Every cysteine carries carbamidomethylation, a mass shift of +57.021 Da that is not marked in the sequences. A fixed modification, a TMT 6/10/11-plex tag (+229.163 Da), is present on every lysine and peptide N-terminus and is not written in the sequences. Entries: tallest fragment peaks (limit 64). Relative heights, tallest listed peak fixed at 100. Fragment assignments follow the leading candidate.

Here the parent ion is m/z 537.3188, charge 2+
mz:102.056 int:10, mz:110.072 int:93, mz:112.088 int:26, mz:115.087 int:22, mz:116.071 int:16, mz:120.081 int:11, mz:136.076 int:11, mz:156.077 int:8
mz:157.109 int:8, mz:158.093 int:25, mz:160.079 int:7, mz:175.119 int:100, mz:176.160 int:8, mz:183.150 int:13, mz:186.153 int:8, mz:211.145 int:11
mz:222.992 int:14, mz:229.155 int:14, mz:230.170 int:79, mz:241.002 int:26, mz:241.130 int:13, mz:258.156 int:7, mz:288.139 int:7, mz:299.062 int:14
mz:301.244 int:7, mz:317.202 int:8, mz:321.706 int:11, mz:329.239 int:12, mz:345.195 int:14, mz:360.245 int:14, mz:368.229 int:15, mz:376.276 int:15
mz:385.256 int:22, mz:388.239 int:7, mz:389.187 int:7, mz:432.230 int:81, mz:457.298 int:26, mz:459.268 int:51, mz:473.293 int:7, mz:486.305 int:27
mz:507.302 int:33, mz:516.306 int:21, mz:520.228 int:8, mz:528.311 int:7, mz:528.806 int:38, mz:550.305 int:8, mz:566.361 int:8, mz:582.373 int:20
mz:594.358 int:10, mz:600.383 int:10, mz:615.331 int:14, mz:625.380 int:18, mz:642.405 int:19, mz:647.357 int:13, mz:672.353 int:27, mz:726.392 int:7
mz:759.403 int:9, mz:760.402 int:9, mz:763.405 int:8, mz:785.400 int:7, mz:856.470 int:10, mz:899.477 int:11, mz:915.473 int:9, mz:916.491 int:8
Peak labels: 175.119 [y1]; 385.256 [y3]; 642.405 [y5]; 321.706 [y5^2]; 317.202 [b1]; 432.230 [b2]; 345.195 [b4^2]; 157.109 [y1-18]; 158.093 [y1-17]; 368.229 [y3-17]; 625.380 [y5-17]; 672.353 [b4-17]; 528.311 [precursor-18^2]; 528.806 [precursor-17^2]; 112.088 [imm(R-17)]; 230.170 [whole tag]
Best hit: SDTRPLR
P(correct): 65%
Close rivals: anything else (35%)
Neutral mass: 1072.623 Da

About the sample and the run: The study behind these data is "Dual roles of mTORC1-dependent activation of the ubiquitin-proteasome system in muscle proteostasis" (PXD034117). The biological source of the sample is Mus musculus. Recorded for this sample: material: skeletal muscle. Proteolysis: trypsin. Which instrument? Q Exactive HF.